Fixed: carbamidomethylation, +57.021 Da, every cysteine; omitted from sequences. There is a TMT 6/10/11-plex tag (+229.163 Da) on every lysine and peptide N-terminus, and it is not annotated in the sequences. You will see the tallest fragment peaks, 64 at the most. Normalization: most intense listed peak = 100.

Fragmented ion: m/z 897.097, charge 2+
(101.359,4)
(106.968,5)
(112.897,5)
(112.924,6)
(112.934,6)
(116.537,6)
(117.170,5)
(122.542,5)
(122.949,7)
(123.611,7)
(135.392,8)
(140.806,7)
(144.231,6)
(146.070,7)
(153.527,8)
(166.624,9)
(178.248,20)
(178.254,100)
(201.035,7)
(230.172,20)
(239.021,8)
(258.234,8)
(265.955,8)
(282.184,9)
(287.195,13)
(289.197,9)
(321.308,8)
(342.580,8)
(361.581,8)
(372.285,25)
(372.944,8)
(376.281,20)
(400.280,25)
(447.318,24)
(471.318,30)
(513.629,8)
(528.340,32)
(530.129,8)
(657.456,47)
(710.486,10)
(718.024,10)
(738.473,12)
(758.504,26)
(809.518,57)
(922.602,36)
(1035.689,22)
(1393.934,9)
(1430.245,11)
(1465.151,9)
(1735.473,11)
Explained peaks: 376.281 = y1 | 447.318 = y2 | 657.456 = y4 | 758.504 = y5 | 287.195 = b1 | 400.280 = b2 | 471.318 = b3 | 528.340 = b4 | 738.473 = b6 | 809.518 = b7 | 922.602 = b8 | 1035.689 = b9 | 372.285 = a2 | 710.486 = a6 | 282.184 = internal PLA | 230.172 = whole tag
Proposed peptides:
- GIAGPLAIITPIAK (99%)
Modifications: only the fixed ones | Molecular formula: C79[13C]8H151N17[15N]2O20 | Theoretical neutral mass: 1792.1592 Da | Intensity explained: 53% | Bonds covered: 11 of 13 | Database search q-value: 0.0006 | From protein: Methyl-accepting chemotaxis sensory transducer (Dhaf_4516, B8FWL9) | Residues: 92-105 | Protein's organism: Desulfitobacterium hafniense | Termini: one end was not made by the enzyme | Residues the ladder does not order: P5-L6, P11-I12

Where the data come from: Sampled organism(s): Desulfitobacterium hafniense DCB-2. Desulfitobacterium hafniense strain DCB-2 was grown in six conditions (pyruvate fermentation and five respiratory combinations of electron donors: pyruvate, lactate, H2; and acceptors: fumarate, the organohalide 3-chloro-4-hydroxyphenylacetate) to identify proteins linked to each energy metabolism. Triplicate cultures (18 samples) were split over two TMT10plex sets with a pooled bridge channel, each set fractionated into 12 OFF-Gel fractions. Recorded for this sample: strain: DCB-2; material: cells; extract: OFF-Gel peptide fraction; fraction: 12. Enzyme: trypsin. Instrument used: Orbitrap Fusion Lumos. Fragmentation used: HCD.